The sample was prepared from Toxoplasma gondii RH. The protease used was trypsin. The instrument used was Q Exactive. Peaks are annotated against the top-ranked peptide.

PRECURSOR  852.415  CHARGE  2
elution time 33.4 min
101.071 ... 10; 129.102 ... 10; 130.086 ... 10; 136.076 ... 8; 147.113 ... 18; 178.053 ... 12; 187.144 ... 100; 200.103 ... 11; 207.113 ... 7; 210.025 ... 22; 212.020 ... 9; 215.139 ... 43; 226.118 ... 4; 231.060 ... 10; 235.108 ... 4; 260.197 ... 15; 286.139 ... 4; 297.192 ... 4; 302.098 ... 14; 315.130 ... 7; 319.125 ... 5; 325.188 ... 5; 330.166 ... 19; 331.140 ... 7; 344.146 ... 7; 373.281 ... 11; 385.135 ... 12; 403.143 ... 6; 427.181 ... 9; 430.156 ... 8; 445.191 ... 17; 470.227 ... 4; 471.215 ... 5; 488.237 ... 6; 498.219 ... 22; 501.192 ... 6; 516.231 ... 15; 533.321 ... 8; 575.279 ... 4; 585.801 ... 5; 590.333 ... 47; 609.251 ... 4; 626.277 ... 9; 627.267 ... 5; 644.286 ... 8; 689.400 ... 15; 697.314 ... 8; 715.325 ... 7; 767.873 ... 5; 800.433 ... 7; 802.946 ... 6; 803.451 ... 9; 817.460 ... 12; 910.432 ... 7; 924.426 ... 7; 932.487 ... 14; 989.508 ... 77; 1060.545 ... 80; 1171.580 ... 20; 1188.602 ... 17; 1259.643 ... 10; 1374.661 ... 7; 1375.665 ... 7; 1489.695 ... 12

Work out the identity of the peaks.
147.113: y1
260.197: y2
373.281: y3
590.333: y5
689.400: y6
817.460: y7
932.487: y8
989.508: y9
1060.545: y10
1188.602: y11
1259.643: y12
1374.661: y13
1489.695: y14
215.139: b2
330.166: b3
445.191: b4
516.231: b5
644.286: b6
715.325: b7
129.102: y1-H2O
130.086: y1-NH3
800.433: y7-NH3
1171.580: y11-NH3
585.801: y11-H2O++
427.181: b4-H2O
498.219: b5-H2O
626.277: b6-H2O
627.267: b6-NH3
697.314: b7-H2O
187.144: a2
488.237: a5
200.103: internal AQ
231.060: internal DD
302.098: internal DDA
315.130: internal DAQ
344.146: internal LDD
430.156: internal DDAQ
101.071: immonium Q
1375.665: y13 isotope

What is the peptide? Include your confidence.
  TLDDAQAGDQVGC[Carbamidomethyl]LLK 0.99